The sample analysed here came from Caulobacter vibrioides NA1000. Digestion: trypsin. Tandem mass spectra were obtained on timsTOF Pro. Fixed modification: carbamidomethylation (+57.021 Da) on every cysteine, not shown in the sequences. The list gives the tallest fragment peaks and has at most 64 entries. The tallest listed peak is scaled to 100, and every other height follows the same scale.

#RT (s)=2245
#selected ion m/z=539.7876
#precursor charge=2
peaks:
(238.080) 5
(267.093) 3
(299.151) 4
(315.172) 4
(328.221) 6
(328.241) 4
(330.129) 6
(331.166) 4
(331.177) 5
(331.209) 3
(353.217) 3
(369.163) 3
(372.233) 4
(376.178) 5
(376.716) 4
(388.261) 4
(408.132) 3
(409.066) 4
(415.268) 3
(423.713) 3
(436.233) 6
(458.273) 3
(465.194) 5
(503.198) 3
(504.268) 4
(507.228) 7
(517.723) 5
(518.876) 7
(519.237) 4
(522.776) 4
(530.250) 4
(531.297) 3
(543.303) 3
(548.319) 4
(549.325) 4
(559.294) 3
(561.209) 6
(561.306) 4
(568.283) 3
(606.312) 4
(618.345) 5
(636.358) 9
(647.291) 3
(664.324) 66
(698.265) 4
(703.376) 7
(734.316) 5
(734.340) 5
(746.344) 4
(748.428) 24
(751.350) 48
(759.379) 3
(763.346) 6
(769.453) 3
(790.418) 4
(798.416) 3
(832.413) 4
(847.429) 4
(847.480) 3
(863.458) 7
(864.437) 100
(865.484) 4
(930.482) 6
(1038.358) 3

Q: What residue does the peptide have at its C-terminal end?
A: It is arginine (R).

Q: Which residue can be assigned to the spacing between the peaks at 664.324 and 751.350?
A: The distance between the peaks is 87.026, which fits the residue mass of serine (S), 87.032.

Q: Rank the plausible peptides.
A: {"TILSPMFNR": "99%"}

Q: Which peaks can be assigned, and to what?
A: 328.221 is b3 | 376.178 is y6 2+ | 423.713 is y7-H2O 2+ | 436.233 is y3 | 647.291 is y5-NH3 | 664.324 is y5 | 734.340 is y6-NH3 | 751.350 is y6 | 790.418 is b7 | 847.429 is y7-NH3 | 864.437 is y7

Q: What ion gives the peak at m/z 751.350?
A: m/z 751.350 represents y6, namely the last 6 residues (SPMFNR), charge 1+.

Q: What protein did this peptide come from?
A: PKHD-type hydroxylase CC_0027 (CC_0027, Q9AC39), residues 78 to 86.

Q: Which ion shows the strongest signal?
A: m/z 864.437: y7, the last 7 residues (LSPMFNR), charge 1+.